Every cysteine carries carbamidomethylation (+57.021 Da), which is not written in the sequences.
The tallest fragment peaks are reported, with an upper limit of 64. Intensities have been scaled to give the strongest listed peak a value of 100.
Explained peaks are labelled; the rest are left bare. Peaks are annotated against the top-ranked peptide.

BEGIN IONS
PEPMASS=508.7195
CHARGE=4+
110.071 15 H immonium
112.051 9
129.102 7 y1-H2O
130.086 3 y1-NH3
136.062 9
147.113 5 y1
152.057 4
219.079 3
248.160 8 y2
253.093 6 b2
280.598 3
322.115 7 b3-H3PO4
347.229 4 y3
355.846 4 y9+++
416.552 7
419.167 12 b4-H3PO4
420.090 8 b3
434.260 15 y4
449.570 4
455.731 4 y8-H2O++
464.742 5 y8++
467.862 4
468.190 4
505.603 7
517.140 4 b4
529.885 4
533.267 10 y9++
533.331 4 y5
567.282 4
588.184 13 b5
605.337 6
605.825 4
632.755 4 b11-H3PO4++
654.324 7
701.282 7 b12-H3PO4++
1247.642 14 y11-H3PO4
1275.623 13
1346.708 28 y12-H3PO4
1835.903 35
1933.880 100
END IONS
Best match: HDS(ph)PAVS(ph)LHEEHVSVTK, near certain, 99%
PTMs: phosphorylation on S3 and phosphorylation on S7
Molecular formula: C80H128N24O34P2
Theoretical neutral mass: 2030.8500 Da
Precursor mass error: -0.5 ppm
Matched intensity: 45%
Backbone bonds with an ion: 11 of 16
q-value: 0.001
Protein's organism: Exaiptasia diaphana
Neutral mass: 2030.849 Da

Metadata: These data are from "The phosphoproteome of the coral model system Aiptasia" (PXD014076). Biological source: Exaiptasia diaphana. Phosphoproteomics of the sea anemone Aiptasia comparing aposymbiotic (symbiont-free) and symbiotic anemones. Experimental condition: material: whole anemones; extract: TiO2 phosphopeptide enrichment after high pH fractionation. Enzyme used for proteolysis: trypsin. Charge deconvolution was applied to those fragments whose charge was readable.